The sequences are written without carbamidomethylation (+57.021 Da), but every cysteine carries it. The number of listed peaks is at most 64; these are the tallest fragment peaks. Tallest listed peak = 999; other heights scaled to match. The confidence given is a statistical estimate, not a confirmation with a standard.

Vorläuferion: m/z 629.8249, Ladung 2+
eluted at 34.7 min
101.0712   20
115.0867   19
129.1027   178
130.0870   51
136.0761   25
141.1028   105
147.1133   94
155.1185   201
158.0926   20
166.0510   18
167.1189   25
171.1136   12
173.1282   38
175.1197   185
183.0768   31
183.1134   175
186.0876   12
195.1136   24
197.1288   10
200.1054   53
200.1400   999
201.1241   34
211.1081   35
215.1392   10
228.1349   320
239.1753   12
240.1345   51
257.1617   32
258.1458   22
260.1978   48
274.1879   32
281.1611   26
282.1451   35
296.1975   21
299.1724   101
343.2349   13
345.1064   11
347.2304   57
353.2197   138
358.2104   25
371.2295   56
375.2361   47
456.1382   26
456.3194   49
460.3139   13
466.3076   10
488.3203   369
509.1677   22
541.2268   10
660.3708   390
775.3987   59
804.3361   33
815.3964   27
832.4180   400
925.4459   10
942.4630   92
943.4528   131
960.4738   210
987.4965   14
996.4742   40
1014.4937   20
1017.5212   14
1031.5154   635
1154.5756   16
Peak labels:
* 175.1197 = y1 +R
* 274.1879 = y2 +V
* 375.2361 = y3 +T
* 488.3203 = y4 +L
* 660.3708 = y6 +GD
* 775.3987 = y7 +D
* 832.4180 = y8 +G
* 960.4738 = y9 +Q
* 1031.5154 = y10 +A
* 228.1349 = b2 +NI
* 299.1724 = b3 +A
* 158.0926 = y1-NH3
* 257.1617 = y2-NH3
* 358.2104 = y3-NH3
* 815.3964 = y8-NH3
* 942.4630 = y9-H2O
* 943.4528 = y9-NH3
* 1014.4937 = y10-NH3
* 211.1081 = b2-NH3
* 281.1611 = b3-H2O
* 282.1451 = b3-NH3
* 200.1400 = a2
* 173.1282 = int. TV-CO
* 183.1134 = int. TV-H2O
* 186.0876 = int. QG
* 197.1288 = int. LT-H2O
* 200.1054 = int. AQ
* 201.1241 = int. TV
* 215.1392 = int. LT
* 345.1064 = int. GDGD
* 101.0712 = Q immonium
Suggested sequence: NIAQGDGDLTVR (99%)
Mods: none
Theoretical neutral mass: 1257.6313 Da
Explained intensity: 76%
Measured neutral mass: 1257.635 Da

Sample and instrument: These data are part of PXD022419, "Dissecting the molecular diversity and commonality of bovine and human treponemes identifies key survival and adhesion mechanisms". Proteolysis: trypsin. Instrument of acquisition: Q Exactive.